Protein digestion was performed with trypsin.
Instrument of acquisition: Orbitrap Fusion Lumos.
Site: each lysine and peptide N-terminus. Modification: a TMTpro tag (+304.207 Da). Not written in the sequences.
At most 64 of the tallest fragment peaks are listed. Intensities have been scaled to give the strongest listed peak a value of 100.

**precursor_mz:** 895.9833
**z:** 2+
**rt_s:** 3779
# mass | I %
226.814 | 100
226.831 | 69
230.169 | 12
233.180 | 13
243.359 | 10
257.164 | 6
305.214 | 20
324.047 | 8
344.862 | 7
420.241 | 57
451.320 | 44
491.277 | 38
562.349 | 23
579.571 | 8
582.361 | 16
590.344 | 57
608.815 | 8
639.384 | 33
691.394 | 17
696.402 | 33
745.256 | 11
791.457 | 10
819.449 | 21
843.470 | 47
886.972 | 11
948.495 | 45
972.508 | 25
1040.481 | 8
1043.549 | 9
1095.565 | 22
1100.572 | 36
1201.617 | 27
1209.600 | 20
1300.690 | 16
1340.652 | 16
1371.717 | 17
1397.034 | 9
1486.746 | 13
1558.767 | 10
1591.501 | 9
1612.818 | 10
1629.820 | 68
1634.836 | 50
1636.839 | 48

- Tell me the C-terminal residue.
  K (lysine).

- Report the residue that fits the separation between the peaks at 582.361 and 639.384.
  Here the gap is 57.023, a match for glycine (G) with its residue mass of 57.021.

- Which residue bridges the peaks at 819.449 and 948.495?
  A difference of 129.046 is observed; it matches glutamate (E), residue mass 129.043.

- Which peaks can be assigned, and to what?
  y1 +K 451.320
y2 +M 582.361
y3 +G 639.384
y4 +G 696.402
y5 +F 843.470
y6 +E 972.508
y7 +A 1043.549
y8 +G 1100.572
y9 +T 1201.617
y10 +V 1300.690
y11 +A 1371.717
b1 +D 420.241
b2 +A 491.277
b3 +V 590.344
b4 +T 691.394
b6 +GA 819.449
b7 +E 948.495
b8 +F 1095.565
b10 +GG 1209.600
b11 +M 1340.652
a3 562.349
a6 791.457
precursor-H2O^2 886.972
cleaved tag 305.214

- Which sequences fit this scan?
  DAVTGAEFGGMK - confident

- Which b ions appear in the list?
  b1, b2, b3, b4, b6, b7, b8, b10 and b11.

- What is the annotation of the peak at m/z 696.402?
  m/z 696.402 represents y4, namely the last 4 residues (GGMK), charge 1+.